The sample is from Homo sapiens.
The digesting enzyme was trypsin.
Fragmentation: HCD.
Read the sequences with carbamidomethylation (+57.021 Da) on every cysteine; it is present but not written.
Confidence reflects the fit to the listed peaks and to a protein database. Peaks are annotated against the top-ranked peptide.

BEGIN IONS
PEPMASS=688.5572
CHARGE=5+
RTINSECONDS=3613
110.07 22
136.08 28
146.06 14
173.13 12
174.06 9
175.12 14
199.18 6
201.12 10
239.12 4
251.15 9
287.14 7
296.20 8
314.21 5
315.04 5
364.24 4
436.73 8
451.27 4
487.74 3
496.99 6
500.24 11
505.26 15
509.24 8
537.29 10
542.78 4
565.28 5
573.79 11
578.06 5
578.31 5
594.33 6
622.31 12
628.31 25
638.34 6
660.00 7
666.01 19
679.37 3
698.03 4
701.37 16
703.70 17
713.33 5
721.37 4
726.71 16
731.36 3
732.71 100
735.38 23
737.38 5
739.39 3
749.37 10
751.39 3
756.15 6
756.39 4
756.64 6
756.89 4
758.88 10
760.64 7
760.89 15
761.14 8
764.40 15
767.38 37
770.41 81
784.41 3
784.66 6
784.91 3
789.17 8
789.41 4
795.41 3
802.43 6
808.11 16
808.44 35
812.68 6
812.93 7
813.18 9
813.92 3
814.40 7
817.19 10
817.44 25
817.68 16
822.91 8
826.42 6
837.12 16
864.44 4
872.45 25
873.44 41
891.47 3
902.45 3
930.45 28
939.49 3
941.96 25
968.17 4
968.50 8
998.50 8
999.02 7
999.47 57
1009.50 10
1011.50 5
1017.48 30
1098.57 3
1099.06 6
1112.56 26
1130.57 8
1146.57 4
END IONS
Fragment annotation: 110.07 is H immonium | 136.08 is Y immonium | 146.06 is a1 | 173.13 is int. SL-CO | 174.06 is b1 | 175.12 is y1 | 201.12 is int. SL | 239.12 is int. HT | 251.15 is int. LH | 287.14 is b2 | 296.20 is int. SLL-H2O | 314.21 is int. SLL | 364.24 is int. LLH | 436.73 is y7(2+) | 451.27 is int. SLLH | 500.24 is b8-H2O(2+) | 505.26 is y8(2+) | 509.24 is b8(2+) | 537.29 is b4 | 565.28 is y4 | 573.79 is y9(2+) | 628.31 is y16(3+) | 638.34 is b5 | 666.01 is y17(3+) | 701.37 is y12(2+) | 703.70 is y18(3+) | 732.71 is y19(3+) | 735.38 is y6 | 739.39 is a6 | 749.37 is b6-H2O | 758.88 is y13(2+) | 767.38 is b6 | 770.41 is y20(3+) | 808.11 is y21(3+) | 808.44 is y21(3+)+i | 814.40 is y14-NH3(2+) | 822.91 is y14(2+) | 837.12 is y22(3+) | 872.45 is y7 | 873.44 is y15(2+) | 891.47 is y23(3+) | 902.45 is a7 | 930.45 is b7 | 941.96 is y16(2+) | 968.17 is y25(3+) | 968.50 is y25(3+)+i | 998.50 is y17(2+) | 999.47 is b8-H2O | 1009.50 is y8 | 1017.48 is b8 | 1098.57 is y19(2+) | 1099.06 is y19(2+)+i | 1112.56 is b9-H2O | 1130.57 is b9 | 1146.57 is y9
Sequence: (ac)-MLLHTEYSLLSLLHTQDGVVHHHGLFQDR (prob. 99%)
PTMs: acetylation on the N-terminus | Calculated monoisotopic mass: 3437.7303 Da | Error: +5.6 ppm | Intensity explained: 76% | Bond coverage: 22 of 28 | Organism: Homo sapiens